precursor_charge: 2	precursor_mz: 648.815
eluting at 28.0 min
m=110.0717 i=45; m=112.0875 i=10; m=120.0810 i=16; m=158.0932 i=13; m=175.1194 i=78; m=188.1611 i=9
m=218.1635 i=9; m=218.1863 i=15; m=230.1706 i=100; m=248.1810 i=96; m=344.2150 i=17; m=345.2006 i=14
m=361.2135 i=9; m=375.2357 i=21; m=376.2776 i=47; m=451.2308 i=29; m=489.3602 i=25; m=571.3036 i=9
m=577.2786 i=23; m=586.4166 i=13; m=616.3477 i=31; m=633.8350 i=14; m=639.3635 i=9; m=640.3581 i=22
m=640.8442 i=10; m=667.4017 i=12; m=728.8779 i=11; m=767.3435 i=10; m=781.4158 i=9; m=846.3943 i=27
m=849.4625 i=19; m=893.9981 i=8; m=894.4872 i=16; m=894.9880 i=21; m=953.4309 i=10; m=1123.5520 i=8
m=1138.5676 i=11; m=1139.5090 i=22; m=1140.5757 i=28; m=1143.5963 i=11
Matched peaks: 230.1706 intact tag; 175.1194 y1; 451.2308 y3; 846.3943 b6; 344.2150 b1; 120.0810 immonium F; 158.0932 y1-NH3; 767.3435 y7; 112.0875 immonium R-NH3
Sequence: [TMT6plex]-NWGGSDFER 99%
Modifications: a TMT 6/10/11-plex tag on the N-terminus
Molecular formula: C54[13C]4H82N15[15N]O18
Calculated mass: 1295.6098 Da
Bond coverage: 4 of 8
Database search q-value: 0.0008
Precursor neutral mass: 1295.615 Da
Order not shown by the fragments: G3-D6, F7-E8

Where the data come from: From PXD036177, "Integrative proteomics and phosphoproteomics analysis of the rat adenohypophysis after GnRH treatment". In terms of species, the sample is from Rattus norvegicus. enzyme=trypsin. Which instrument and fragmentation? Q Exactive HF and HCD.